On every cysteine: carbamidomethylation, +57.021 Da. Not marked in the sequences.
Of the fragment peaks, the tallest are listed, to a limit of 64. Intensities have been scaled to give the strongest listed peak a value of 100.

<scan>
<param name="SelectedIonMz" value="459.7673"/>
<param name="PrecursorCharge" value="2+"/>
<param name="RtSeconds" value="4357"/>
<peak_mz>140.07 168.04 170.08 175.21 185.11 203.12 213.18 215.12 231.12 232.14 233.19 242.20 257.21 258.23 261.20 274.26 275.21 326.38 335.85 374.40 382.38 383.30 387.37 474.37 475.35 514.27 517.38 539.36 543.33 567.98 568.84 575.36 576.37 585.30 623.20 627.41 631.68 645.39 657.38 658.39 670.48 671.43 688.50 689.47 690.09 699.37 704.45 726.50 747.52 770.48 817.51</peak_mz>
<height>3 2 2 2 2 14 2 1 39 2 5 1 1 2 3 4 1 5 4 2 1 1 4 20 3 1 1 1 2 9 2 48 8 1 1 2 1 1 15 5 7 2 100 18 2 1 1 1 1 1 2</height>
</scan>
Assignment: TELTSIVR
Probability correct: 0.99
Modified residues: none; Formula: C39H71N11O14; Theoretical neutral mass: 917.5182 Da; Mass error: +2.0 ppm; Explained intensity: 74%; Bond coverage: 5 of 7; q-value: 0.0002; Protein: Hemerythrin-like domain-containing protein (Bd3532, Q6MHK9); Taxon: Bdellovibrio bacteriovorus; Neutral mass: 917.520 Da; Order not fixed by the main ion series: T1-E2, V7-R8
Ion assignments: 203.12 a2, 231.12 b2, 274.26 y2, 335.85 y6-H2O(2+), 387.37 y3, 474.37 y4, 475.35 y4 isotope, 575.36 y5, 576.37 y5 isotope, 670.48 y6-H2O, 688.50 y6, 689.47 y6 isotope

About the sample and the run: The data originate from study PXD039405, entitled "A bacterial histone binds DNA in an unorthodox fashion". The sample: organism: Bdellovibrio bacteriovorus; material: cells; extract: sucrose gradient top fraction (soluble cytosolic proteins); method: LTQ Orbitrap Velos, CID, 120 min stepped gradient. Enzymatic digestion was performed using trypsin. Ion dissociation was performed by CID. MS2 resolution: low (0.5 m/z tolerance).